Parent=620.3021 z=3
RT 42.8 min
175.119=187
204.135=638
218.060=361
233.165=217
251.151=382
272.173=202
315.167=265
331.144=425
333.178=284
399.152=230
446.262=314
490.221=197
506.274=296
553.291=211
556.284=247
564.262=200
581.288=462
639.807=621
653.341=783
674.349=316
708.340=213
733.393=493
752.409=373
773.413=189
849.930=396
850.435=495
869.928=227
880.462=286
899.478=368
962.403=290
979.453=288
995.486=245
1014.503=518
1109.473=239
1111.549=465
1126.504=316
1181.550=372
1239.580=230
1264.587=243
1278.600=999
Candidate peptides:
#1 C(cam)GILHPGEDFLC(pam)LEGK: 0.70
#2 C(cam)GIIHPGEDFLC(pam)LEGK: 0.15
Observed mass: 1857.884 Da
Peaks accounted for for the leading candidate: y11 1278.600 | y2 204.135 | y11^2+ 639.807 | y15^2+ isotope 850.435 | y6 733.393 | b5 581.288 | b3 331.144 | y15^2+ 849.930 | internal-LH 251.151 | y10 1181.550 | b2 218.060 | b10 1126.504 | y4 446.262 | y7 880.462 | y3 333.178 | y3-18 315.167 | y8 995.486 | internal-PGED 399.152 | b11 1239.580 | y12^2+ 708.340 | a5 553.291 | b9^2+ 490.221

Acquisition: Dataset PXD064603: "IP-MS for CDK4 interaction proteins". The sample under study is from Homo sapiens. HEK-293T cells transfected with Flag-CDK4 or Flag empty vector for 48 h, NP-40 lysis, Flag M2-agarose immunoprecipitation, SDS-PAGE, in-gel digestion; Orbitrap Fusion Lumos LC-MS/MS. Recorded for this sample: strain: HEK-293T; material: cells; genotype: Flag empty vector; treatment: anti-Flag immunoprecipitation; time: 48 h after transfection; extract: Flag M2-agarose pull-down, SDS-PAGE. Proteins were digested with trypsin. Fragment spectra were generated by HCD and measured on Orbitrap Fusion Lumos.